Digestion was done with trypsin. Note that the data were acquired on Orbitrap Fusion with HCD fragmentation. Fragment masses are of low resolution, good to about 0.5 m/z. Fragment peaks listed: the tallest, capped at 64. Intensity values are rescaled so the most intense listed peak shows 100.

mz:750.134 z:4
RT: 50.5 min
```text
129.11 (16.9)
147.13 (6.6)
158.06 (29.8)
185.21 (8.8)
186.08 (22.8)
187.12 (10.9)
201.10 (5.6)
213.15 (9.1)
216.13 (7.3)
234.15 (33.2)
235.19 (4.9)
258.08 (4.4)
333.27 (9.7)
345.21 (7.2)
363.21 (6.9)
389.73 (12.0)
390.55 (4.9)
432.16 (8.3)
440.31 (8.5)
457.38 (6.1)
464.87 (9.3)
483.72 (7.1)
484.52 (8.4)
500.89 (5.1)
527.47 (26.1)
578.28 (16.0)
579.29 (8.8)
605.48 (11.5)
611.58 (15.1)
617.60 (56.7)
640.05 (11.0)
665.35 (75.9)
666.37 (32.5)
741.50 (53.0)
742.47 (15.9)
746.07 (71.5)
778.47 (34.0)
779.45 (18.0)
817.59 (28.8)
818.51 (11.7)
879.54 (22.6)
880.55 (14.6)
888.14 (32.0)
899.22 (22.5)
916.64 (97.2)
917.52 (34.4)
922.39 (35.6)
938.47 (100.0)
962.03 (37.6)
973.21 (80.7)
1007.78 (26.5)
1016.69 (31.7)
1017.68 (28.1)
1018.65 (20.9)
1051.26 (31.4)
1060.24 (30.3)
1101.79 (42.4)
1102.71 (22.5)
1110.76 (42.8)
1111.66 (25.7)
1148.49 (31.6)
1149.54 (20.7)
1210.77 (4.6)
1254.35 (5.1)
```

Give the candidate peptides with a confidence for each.
1. NASTFLERNDLRIEDGISSTLSSKESK 99%

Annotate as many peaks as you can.
y(1)-H2O 129.11 | y(1) 147.13 | a(2) 158.06 | b(2) 186.08 | y(2)-H2O 216.13 | y(2) 234.15 | y(6)^2+ 333.27 | y(3)-H2O 345.21 | y(3) 363.21 | y(7)^2+ 389.73 | y(8)^2+ 440.31 | y(9)^2+ 483.72 | y(10)^2+ 527.47 | y(5) 578.28 | b(16)^3+ or y(17)-H2O^3+ 611.58 | y(17)^3+ 617.60 | y(6) 665.35 | y(6) isotope 666.37 | y(7) 778.47 | y(7) isotope 779.45 | y(8) 879.54 | y(8) isotope 880.55 | b(15)^2+ 888.14 | b(16)^2+ 916.64 | b(25)^3+ 922.39 | y(25)^3+ 938.47 | y(26)^3+ 962.03 | b(17)^2+ 973.21 | b(18)-H2O^2+ 1007.78 | b(18)^2+ 1016.69 | b(19)-H2O^2+ 1051.26 | b(19)^2+ 1060.24 | b(20)-H2O^2+ 1101.79 | b(20)^2+ 1110.76 | b(10) 1148.49 | b(10) isotope 1149.54 | b(22)^2+ 1210.77 | b(23)^2+ 1254.35

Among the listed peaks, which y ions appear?
y1, y2, y3, y5, y6, y7, y8, y9, y10, y17, y25 and y26.